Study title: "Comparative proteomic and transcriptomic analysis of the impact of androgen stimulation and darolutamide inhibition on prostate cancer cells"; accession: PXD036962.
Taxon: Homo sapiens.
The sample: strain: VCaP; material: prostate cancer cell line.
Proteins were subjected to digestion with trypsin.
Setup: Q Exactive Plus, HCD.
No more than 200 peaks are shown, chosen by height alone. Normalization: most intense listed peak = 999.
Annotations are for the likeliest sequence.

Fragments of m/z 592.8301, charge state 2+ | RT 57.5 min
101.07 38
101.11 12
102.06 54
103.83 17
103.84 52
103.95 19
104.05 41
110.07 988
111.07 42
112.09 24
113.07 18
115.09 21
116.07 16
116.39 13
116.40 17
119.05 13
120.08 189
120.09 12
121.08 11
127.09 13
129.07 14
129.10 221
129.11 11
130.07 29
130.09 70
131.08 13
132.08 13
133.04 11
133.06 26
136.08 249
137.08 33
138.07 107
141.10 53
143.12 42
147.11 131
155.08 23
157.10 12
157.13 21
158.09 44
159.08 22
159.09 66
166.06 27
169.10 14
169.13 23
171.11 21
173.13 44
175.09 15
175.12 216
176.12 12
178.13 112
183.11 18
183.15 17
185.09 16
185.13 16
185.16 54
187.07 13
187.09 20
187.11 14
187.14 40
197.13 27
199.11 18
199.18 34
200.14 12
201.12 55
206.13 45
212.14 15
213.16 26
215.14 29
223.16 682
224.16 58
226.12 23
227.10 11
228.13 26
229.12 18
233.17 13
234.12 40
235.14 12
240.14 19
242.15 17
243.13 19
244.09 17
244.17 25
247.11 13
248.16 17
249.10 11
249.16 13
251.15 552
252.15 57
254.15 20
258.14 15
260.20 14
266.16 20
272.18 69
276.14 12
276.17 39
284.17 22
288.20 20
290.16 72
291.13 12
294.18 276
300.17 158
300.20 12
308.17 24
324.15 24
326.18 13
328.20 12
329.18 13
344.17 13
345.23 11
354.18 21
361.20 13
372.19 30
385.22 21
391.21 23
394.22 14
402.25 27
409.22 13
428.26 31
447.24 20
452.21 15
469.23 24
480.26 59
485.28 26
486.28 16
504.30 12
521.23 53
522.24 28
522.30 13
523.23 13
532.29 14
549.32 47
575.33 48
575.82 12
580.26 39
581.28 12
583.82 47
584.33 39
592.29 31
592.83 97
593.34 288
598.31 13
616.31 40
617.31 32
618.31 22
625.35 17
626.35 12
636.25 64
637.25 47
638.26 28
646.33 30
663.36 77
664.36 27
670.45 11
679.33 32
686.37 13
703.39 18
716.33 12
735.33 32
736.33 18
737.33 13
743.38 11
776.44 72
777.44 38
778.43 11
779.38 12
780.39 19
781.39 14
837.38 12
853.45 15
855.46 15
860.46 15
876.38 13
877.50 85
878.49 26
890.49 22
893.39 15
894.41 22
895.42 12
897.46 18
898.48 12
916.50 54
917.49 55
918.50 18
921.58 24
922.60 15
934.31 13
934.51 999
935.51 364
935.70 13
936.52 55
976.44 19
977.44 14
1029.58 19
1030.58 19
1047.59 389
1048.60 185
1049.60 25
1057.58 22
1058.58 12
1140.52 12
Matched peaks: 175.12 y1 +R, 288.20 y2 +I, 345.23 y3 +G, 402.25 y4 +G, 549.32 y5 +F, 663.36 y6 +N, 776.44 y7 +L, 877.50 y8 +T, 934.51 y9 +G, 1047.59 y10 +L, 251.15 b2 +HL, 308.17 b3 +G, 409.22 b4 +T, 522.30 b5 +L, 897.46 b9, 158.09 y1-17, 328.20 y3-17, 385.22 y4-17, 532.29 y5-17, 646.33 y6-17, 860.46 y8-17, 916.50 y9-18, 917.49 y9-17, 1029.58 y10-18, 290.16 b3-18, 391.21 b4-18, 504.30 b5-18, 223.16 a2, 583.82 prec-18^2, 592.83 prec^2, 131.08 int GT-28, 143.12 int LG-28, 159.08 int GT, 171.11 int LG, 187.14 int TL-28, 197.13 int TL-18, 200.14 int LN-28, 215.14 int TL, 228.13 int LN, 329.18 int TLN, 110.07 imm. H, 112.09 imm. R-17, 120.08 imm. F, 129.11 imm. R, 111.07 imm. H+i, 121.08 imm. F+i, 176.12 y1+i, 224.16 a2+i, 252.15 b2+i, 584.33 prec-18^2+i, 664.36 y6+i, 777.44 y7+i, 878.49 y8+i, 898.48 b9+i, 918.50 y9-17+i, 935.51 y9+i, 936.52 y9+2i, 1030.58 y10-18+i, 1048.60 y10+i, 1049.60 y10+2i
Peptide: HLGTLNFGGIR
Estimated confidence: very high
Alternatives: none
Molecular formula: C53H85N17O14
Calculated monoisotopic mass: 1183.6462 Da
Bonds covered: 10 of 10
Protein match: V-type proton ATPase 116 kDa subunit a 1 (ATP6V0A1, Q93050)
Location: 667-677
Taxon: Homo sapiens
Residues whose order the peaks leave open: none
Likely co-fragmented peptide: KGADIMYTGTVDC(cam)WR, charge 3, m/z 591.61; its peaks: 361.20 y2, 372.19 b4, 485.28 b5, 521.23 y3, 616.31 b6, 636.25 y4, 735.33 y5, 779.38 b7, 893.39 y7